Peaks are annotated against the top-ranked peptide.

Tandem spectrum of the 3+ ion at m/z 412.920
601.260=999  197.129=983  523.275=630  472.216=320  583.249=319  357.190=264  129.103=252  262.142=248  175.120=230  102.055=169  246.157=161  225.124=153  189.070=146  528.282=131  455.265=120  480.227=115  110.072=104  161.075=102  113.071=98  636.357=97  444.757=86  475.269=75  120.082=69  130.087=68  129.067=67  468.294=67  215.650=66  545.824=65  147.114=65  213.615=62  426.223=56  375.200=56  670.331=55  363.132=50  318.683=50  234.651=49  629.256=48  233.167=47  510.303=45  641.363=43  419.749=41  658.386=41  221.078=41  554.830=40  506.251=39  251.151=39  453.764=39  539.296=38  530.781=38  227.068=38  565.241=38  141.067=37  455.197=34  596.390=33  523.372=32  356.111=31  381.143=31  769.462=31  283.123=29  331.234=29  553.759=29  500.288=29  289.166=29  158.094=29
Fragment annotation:
mz,ion
129.10,y1-H2O
102.06,imm(E)
528.28,b4
110.07,imm(H)
444.76,b7-H2O^2
130.09,y1-NH3
468.29,y4
545.82,b9^2
147.11,y1
234.65,y4^2
510.30,b8^2
641.36,b5
453.76,b7^2
596.39,y5
769.46,b6
331.23,y3
500.29,a4
ID: IREEIKHLAK
Chance of being right: 90%
Next best: none in contention
PTMs: none
Chemical formula: C55H97N17O15
Monoisotopic mass: 1235.7350 Da
Share of listed intensity explained: 17%
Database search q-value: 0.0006
From protein: Oxaloacetate decarboxylase, alpha subunit (SAMN02745219_01775, A0A1M6GL86)
Protein positions: 409-418
Precursor neutral mass: 1235.738 Da
Stretches of unproven order: I1-E4

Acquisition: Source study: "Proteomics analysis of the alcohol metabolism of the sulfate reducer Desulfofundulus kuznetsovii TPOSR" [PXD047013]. Sampled organism(s): Desulfofundulus sp. TPOSR. The proteins were cleaved with trypsin. Spectra were acquired by HCD fragmentation; the instrument was Orbitrap Exploris 480.